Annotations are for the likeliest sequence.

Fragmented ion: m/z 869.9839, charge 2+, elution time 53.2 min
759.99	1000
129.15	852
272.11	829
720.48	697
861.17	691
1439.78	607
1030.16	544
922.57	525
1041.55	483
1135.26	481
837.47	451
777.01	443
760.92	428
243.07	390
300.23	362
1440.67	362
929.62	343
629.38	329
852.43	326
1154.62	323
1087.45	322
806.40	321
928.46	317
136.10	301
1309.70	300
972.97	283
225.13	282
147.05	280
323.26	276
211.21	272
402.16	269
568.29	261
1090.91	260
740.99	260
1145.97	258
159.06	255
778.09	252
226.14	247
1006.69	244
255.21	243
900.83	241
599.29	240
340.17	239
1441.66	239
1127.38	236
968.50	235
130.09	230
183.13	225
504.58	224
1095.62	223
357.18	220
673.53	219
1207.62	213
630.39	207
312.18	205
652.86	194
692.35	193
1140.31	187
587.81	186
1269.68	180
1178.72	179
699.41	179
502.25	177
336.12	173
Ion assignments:
147.05: y1+
629.38: y5+
928.46: y8+
1041.55: y9+
1154.62: y10+
1269.68: y11+
692.35: y12++
1439.78: y13+
720.48: y13++
777.01: y14++
300.23: b2+
357.18: b3+
1207.62: b11+
129.15: y1-H2O+
243.07: y2-H2O+
340.17: b3-NH3+
568.29: b5-NH3+
272.11: a2+
861.17: prec-H2O++
1440.67: y13+ 13C
Sequence: WIGLDLLNGKPRDNK - confident
Molecular formula: C78H127N23O22
Theoretical neutral mass: 1737.9526 Da
Intensity explained: 39%
Bonds covered: 10 of 14
Neutral mass: 1737.953 Da

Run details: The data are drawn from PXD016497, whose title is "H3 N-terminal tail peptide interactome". The sample is from Xenopus laevis. Conditions of this sample: material: egg extract; extract: biotinylated H3.3 N-terminal tail peptide pull-down, streptavidin beads. Protein digestion was performed with trypsin. Setup: Orbitrap Fusion, HCD. Fragment m/z values are accurate only to about 0.5.